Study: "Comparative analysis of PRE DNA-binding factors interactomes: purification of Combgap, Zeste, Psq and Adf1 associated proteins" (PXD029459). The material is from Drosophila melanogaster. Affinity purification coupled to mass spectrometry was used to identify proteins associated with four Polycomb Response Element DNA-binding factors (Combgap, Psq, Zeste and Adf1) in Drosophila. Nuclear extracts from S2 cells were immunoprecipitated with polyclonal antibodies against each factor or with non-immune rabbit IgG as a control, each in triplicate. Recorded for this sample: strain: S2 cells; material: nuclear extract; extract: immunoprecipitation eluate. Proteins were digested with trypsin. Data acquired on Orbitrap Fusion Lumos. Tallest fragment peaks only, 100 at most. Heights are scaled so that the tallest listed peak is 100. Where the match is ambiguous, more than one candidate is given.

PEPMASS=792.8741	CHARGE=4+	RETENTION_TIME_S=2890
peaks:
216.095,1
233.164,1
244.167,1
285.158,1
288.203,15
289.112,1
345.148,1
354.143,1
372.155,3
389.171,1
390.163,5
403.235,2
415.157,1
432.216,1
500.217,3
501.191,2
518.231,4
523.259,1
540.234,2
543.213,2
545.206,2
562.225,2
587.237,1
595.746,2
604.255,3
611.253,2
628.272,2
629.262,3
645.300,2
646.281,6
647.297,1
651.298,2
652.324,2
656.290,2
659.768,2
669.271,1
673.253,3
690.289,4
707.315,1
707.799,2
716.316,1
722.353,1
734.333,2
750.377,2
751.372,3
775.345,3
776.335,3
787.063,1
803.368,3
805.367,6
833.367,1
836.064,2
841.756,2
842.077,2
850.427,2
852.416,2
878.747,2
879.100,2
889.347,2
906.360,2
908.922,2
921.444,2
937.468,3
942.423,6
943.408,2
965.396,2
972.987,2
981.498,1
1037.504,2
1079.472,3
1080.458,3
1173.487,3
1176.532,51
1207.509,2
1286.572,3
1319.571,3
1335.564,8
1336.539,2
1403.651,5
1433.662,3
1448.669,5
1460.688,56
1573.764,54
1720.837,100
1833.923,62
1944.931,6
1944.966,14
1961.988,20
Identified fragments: 288.203 y2, 403.235 y3, 647.297 y5, 734.333 y6, 805.367 y7, 942.423 y8, 1079.472 y9, 1176.532 y10, 1403.651 y12, 1460.688 y13, 1573.764 y14, 1720.837 y15, 1833.923 y16, 1961.988 y17, 981.498 y17^2+, 289.112 b3, 390.163 b4, 518.231 b5, 646.281 b6, 965.396 b9, 1207.509 b11, 1335.564 b12, 716.316 y6-H2O, 852.416 y15-NH3^2+, 1944.966 y17-NH3, 972.987 y17-NH3^2+, 372.155 b4-H2O, 500.217 b5-H2O, 501.191 b5-NH3, 628.272 b6-H2O, 629.262 b6-NH3, 775.345 b7-H2O, 776.335 b7-NH3, 285.158 internal-LGN, 415.157 internal-GDNQ
Best match: SSNTQQFGDNQQLFLGNIPHHASEDDLR
Match probability: 99%
Modified residues: none; Molecular formula: C134H202N42O48; Calculated mass: 3167.4657 Da; Precursor error: +0.5 ppm; Share of listed intensity explained: 80%; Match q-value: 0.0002; Order not fixed by the main ion series: S1-N3, F7-D9, N10-Q11, N17-I18, E24-D25, L27-R28